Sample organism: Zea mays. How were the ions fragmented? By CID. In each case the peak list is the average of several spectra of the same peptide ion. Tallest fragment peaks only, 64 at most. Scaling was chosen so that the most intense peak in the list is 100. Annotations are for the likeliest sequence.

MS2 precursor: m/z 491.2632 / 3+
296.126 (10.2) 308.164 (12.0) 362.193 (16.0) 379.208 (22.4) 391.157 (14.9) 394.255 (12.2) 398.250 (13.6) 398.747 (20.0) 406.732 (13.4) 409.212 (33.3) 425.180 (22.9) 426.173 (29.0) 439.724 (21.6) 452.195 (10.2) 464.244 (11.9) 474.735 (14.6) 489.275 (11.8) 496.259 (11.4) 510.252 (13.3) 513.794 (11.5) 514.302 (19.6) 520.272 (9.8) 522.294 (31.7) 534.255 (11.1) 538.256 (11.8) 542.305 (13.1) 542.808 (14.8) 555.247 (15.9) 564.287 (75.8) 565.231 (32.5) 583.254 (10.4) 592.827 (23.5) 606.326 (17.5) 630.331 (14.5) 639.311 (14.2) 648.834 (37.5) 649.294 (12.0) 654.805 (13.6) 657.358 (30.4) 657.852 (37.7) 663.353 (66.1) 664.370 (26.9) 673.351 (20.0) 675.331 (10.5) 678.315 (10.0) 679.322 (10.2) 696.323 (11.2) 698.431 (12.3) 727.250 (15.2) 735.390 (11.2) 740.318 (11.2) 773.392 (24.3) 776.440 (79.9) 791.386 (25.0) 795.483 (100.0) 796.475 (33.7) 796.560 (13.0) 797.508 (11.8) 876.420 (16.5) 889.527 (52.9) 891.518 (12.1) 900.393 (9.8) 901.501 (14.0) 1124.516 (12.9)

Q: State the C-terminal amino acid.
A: It is lysine (K).

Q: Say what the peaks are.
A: 362.193 = y4, 564.287 = y6, 663.353 = y7, 776.440 = y8, 889.527 = y9, 513.794 = y10 2+, 542.305 = y11 2+, 592.827 = y12 2+, 657.358 = y13 2+, 583.254 = b6, 696.323 = b7, 606.326 = b12 2+, 648.834 = y13-NH3 2+, 565.231 = b6-H2O, 678.315 = b7-H2O, 791.386 = b8-H2O, 496.259 = b10-H2O 2+, 555.247 = a6, 308.164 = internal GHI, 409.212 = internal TGHI, 542.808 = y11 2+ M+1, 657.852 = y13 2+ M+1

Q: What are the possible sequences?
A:
* GTETGHIIVTTTGGK 99%

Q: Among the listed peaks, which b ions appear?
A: b6, b7 and b12.

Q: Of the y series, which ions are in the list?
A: y4, y6, y7, y8, y9, y10, y11, y12 and y13.

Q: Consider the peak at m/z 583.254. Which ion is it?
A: The identity of the m/z 583.254 peak is b6: the first 6 residues (GTETGH), charge 1+.